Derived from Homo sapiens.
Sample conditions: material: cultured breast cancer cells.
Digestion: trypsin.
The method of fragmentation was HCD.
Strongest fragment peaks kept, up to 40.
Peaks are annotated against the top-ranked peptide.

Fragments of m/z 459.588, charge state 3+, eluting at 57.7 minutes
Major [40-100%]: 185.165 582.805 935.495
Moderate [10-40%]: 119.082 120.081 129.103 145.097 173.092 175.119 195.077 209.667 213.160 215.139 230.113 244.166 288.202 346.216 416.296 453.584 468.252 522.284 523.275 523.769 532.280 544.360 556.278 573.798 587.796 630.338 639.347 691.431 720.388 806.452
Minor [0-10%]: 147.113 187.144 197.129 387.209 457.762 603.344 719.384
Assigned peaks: [(175.119, "y1 +R"), (288.202, "y2 +I"), (416.296, "y3 +K"), (544.360, "y4 +Q"), (691.431, "y5 +F"), (346.216, "y5++"), (806.452, "y6 +D"), (935.495, "y7 +E"), (468.252, "y7++"), (532.280, "y8++ +Q"), (582.805, "y9++ +T"), (639.347, "y10++ +L"), (213.160, "b2 +VL"), (523.275, "y8-H2O++"), (523.769, "y8-NH3++"), (573.798, "y9-H2O++"), (630.338, "y10-H2O++"), (185.165, "a2"), (453.584, "parent-H2O+++"), (187.144, "internal LT-CO"), (197.129, "internal LT-H2O"), (215.139, "internal LT"), (230.113, "internal TQ"), (120.081, "imm F")]
Putative peptide: VLTQEDFQKIR (confidence 99%)
Intensity explained: 73% | Bonds covered: 10 of 10 | Species: Homo sapiens | Observed mass: 1375.742 Da